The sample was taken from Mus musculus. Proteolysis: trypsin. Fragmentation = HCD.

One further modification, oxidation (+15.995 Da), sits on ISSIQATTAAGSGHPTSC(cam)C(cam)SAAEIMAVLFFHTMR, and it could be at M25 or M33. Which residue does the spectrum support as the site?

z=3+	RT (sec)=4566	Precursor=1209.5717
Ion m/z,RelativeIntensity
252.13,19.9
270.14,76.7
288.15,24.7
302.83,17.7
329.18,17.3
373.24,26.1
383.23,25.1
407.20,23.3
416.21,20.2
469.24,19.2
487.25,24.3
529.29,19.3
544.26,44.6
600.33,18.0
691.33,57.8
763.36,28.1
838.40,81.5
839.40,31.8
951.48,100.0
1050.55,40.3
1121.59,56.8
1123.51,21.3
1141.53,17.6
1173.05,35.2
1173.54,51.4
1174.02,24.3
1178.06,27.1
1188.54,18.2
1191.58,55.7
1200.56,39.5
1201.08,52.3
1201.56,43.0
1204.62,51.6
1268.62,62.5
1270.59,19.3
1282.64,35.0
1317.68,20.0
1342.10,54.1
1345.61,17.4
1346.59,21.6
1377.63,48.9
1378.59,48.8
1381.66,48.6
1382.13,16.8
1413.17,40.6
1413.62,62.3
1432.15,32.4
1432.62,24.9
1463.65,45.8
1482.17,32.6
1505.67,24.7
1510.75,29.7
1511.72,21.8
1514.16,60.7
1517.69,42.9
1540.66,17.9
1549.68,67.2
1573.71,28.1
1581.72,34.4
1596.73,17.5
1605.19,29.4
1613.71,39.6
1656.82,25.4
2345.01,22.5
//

M25 bears the modification, and the peptide is ISSIQATTAAGSGHPTSC(cam)C(cam)SAAEIM(ox)AVLFFHTMR. Fits M25, not M33: y_5 at 691.33, y_6 at 838.40 and y_7 at 951.48.

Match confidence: 99%
Marked peaks: {"y_3": 407.20, "y_4": 544.26, "y_5": 691.33, "y_6": 838.40, "y_7": 951.48, "y_8": 1050.55, "y_9": 1121.59, "y_10": 1268.62, "y_12": 1510.75, "y_20^2": 1173.05, "y_24^2": 1342.10, "y_25^2": 1377.63, "y_27^2": 1463.65, "y_28^2": 1514.16, "y_29^2": 1549.68, "y_30^2": 1613.71, "b_3": 288.15, "b_5": 529.29, "b_6": 600.33, "b_14": 1282.64, "b_23^2": 1123.51, "y_10-CH4SO": 1204.62, "y_25-CH4SO^2": 1345.61, "y_28-NH3^2": 1505.67, "y_29-CH4SO^2": 1517.69, "y_30-CH4SO^2": 1581.72, "y_30-NH3^2": 1605.19, "b_3-H2O": 270.14, "b_4-H2O": 383.23, "int. SIQ": 329.18, "int. SSIQ": 416.21}